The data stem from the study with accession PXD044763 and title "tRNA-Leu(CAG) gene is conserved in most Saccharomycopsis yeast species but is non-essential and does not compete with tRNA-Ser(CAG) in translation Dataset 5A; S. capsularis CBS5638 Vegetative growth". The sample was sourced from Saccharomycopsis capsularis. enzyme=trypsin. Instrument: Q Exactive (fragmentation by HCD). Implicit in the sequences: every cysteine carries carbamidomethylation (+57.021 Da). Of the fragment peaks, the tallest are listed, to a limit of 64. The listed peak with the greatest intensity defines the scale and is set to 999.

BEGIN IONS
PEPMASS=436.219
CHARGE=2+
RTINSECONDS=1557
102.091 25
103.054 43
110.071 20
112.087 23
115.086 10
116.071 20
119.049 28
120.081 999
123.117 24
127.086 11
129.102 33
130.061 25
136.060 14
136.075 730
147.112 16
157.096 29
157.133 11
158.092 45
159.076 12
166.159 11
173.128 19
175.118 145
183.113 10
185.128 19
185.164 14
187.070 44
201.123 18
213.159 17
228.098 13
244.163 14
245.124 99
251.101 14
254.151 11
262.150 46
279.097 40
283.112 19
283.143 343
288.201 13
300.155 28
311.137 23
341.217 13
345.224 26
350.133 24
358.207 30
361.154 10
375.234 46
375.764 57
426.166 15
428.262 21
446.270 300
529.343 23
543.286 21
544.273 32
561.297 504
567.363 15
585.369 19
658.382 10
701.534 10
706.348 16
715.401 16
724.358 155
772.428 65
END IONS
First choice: FYDLASR
Probability correct: 0.85
Other contenders: FYDALSR (prob. 0.10)
Modified residues: none; Theoretical neutral mass: 870.4236 Da; Explained intensity: 81%; Backbone bonds with an ion: 5 of 6; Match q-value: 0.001; From protein: Dpc25 protein (DASC09_041380, A0AAV5QPL7)
Interpreted peaks for the leading candidate: 112.087 [R-NH3 immonium]; 120.081 [F immonium]; 136.075 [Y immonium]; 157.133 [int LA-CO]; 158.092 [y(1)-NH3]; 159.076 [int AS]; 175.118 [y(1)]; 185.128 [int LA]; 245.124 [y(2)-NH3]; 251.101 [int YD-CO]; 262.150 [y(2)]; 279.097 [int YD]; 283.143 [a(2)]; 300.155 [int DLA]; 311.137 [b(2)]; 426.166 [b(3)]; 428.262 [y(4)-H2O]; 446.270 [y(4)]; 543.286 [y(5)-H2O]; 544.273 [y(5)-NH3]; 561.297 [y(5)]; 706.348 [y(6)-H2O]; 724.358 [y(6)]